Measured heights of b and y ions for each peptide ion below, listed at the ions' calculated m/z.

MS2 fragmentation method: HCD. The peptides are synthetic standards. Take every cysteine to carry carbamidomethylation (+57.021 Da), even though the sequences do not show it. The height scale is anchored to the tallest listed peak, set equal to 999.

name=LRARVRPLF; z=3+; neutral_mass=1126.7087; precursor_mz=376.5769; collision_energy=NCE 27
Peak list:
m/z 166.086 (999) y1+
m/z 249.169 (292) b4++
m/z 270.192 (49) b2+
m/z 279.170 (49) y2+
m/z 376.223 (122) y3+
m/z 394.250 (49) y6++
m/z 425.280 (49) b7++
m/z 429.769 (439) y7++
m/z 481.822 (97) b8++
m/z 507.820 (24) y8++
m/z 532.324 (49) y4+
m/z 631.393 (122) y5+
$$$$

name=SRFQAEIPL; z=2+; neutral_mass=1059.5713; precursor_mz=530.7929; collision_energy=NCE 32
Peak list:
m/z 132.102 (10) y1+
m/z 229.155 (999) y2+
m/z 342.239 (20) y3+
m/z 519.267 (20) b4+
m/z 590.305 (40) b5+
m/z 719.347 (879) b6+
m/z 832.431 (500) b7+
$$$$

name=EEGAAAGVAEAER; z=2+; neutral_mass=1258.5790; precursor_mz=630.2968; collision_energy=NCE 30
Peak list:
m/z 259.092 (130) b2+
m/z 316.114 (110) b3+
m/z 375.199 (60) y3+
m/z 387.151 (80) b4+
m/z 437.225 (20) y9++
m/z 458.188 (40) b5+
m/z 575.278 (220) y5+
m/z 685.315 (20) b8+
m/z 731.368 (20) y7+
m/z 802.405 (999) y8+
m/z 873.442 (689) y9+
m/z 944.480 (70) y10+
m/z 1001.501 (360) y11+
$$$$

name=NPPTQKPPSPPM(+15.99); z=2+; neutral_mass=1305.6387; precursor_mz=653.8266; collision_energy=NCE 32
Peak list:
m/z 166.053 (70) y1+
m/z 212.103 (190) b2+
m/z 263.106 (290) y2+
m/z 309.156 (110) b3+
m/z 360.159 (999) y3+
m/z 410.203 (20) b4+
m/z 447.191 (30) y4+
m/z 499.752 (10) y9++
m/z 538.262 (30) b5+
m/z 544.244 (30) y5+
m/z 548.279 (240) y10++
m/z 596.805 (779) y11++
m/z 641.296 (609) y6+
m/z 666.357 (30) b6+
m/z 769.391 (220) y7+
m/z 897.450 (100) y8+
m/z 947.495 (90) b9+
m/z 998.498 (190) y9+
m/z 1095.550 (579) y10+
$$$$